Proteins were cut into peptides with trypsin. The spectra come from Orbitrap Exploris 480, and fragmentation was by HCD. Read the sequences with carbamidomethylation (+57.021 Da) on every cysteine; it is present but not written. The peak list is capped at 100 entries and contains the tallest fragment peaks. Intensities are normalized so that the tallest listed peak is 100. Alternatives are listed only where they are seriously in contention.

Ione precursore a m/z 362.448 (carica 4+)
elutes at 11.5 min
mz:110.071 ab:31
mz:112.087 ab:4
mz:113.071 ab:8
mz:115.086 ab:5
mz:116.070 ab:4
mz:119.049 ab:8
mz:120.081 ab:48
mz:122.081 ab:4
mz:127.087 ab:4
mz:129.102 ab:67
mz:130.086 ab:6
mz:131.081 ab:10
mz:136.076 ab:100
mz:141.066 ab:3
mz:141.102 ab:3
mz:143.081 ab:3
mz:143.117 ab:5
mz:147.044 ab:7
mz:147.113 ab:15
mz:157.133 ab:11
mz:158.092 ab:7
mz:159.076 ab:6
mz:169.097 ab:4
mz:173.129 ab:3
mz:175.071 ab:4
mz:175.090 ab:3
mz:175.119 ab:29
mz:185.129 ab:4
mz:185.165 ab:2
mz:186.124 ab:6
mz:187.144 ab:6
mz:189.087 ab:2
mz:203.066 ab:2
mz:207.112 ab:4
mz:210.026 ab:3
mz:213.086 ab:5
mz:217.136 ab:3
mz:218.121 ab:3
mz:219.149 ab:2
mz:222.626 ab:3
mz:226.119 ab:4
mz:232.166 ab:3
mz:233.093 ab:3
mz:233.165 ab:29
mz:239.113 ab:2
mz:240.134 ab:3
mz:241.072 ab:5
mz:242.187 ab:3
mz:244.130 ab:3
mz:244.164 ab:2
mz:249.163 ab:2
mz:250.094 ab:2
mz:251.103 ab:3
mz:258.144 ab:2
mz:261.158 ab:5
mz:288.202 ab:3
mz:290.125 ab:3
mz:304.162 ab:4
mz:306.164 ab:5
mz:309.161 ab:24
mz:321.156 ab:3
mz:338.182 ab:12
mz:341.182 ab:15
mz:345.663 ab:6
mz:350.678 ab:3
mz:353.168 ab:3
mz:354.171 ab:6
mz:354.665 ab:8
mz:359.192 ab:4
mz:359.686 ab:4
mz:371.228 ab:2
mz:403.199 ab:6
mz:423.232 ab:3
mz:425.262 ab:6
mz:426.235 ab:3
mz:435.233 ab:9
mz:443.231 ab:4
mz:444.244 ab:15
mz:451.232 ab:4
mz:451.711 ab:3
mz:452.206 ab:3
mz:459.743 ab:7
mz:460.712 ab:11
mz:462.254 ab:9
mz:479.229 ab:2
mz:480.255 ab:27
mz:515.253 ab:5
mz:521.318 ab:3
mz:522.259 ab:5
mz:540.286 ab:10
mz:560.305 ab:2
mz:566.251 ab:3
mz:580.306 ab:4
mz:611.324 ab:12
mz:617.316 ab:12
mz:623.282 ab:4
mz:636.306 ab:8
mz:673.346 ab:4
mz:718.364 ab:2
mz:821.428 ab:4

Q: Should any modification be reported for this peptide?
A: Negative.

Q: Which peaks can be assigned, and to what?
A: y1 +R (175.119), y2 +Y (338.182), y3 +P (435.233), y3^2 (218.121), y5 +NS (636.306), y7 +GK (821.428), y8^2 +P (459.743), b2 +GT (159.076), y1-17 (158.092), y2-17 (321.156), y8-17^2 (451.232), y9-18^2 (515.253), b2-18 (141.066), a2 (131.081), a3 (244.164), int LKE (371.228), imm R-17 (112.087), imm Y (136.076)

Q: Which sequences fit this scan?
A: GTLKEPGKNSPYR - confident

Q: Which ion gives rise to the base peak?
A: m/z 136.076 = imm Y; the immonium ion of tyrosine.